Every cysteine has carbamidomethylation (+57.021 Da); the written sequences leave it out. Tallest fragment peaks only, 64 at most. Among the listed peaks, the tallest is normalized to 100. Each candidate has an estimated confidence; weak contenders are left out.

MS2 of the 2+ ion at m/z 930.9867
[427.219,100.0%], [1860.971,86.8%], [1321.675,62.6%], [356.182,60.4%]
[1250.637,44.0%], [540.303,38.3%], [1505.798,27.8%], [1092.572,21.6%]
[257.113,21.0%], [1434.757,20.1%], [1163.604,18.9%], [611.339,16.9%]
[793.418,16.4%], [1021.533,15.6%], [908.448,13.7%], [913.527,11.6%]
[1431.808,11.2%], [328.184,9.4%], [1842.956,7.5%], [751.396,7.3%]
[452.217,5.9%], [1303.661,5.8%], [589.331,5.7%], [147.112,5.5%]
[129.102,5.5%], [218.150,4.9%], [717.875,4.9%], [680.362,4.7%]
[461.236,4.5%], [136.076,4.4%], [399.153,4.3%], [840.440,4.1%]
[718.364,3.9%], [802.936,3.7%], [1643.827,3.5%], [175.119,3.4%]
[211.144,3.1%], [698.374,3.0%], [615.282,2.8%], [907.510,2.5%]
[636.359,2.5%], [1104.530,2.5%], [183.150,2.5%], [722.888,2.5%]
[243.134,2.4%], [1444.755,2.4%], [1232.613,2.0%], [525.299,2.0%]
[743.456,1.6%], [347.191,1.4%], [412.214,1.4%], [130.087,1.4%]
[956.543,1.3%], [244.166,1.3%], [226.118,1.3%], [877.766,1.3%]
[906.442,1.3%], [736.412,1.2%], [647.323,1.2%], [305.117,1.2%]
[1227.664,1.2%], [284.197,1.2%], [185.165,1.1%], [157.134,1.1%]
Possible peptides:
* (+27.99)-EVVAIASAALDGFKNEAK - 90%
Modified residues: formylation on the N-terminus | Calculated mass: 1859.9629 Da | Bond coverage: 15 of 17 | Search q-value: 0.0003 | Observed mass: 1859.959 Da | Residues whose order the peaks leave open: E1-V2, G12-F13
Marked peaks:
147.112 → y1+
218.150 → y2+
347.191 → y3+
461.236 → y4+
589.331 → y5+
793.418 → y7+
908.448 → y8+
1021.533 → y9+
1092.572 → y10+
1163.604 → y11+
1250.637 → y12+
1321.675 → y13+
1434.757 → y14+
1505.798 → y15+
802.936 → y16++
257.113 → b2+
356.182 → b3+
427.219 → b4+
540.303 → b5+
611.339 → b6+
698.374 → b7+
840.440 → b9+
1643.827 → b16+
129.102 → y1-H2O+
130.087 → y1-NH3+
1303.661 → y13-H2O+
680.362 → b7-H2O+
751.396 → b8-H2O+
328.184 → a3+
1860.971 → prec+
284.197 → internal VAI

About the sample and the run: The sample was sourced from Arabidopsis thaliana. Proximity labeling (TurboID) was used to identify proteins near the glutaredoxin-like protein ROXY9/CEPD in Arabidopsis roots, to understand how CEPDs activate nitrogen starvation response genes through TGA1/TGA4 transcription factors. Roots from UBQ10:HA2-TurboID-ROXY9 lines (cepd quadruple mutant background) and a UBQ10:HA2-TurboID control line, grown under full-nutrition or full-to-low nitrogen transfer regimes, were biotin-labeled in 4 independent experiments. Sample conditions: strain: Col-0; material: root; treatment: biotin 150 µM, 1 h; extract: streptavidin pull-down of biotinylated proteins. The digest was prepared with trypsin. The mass spectrometer was Q Exactive HF. Fragment m/z values are singly charged equivalents where a charge could be assigned, and as recorded otherwise.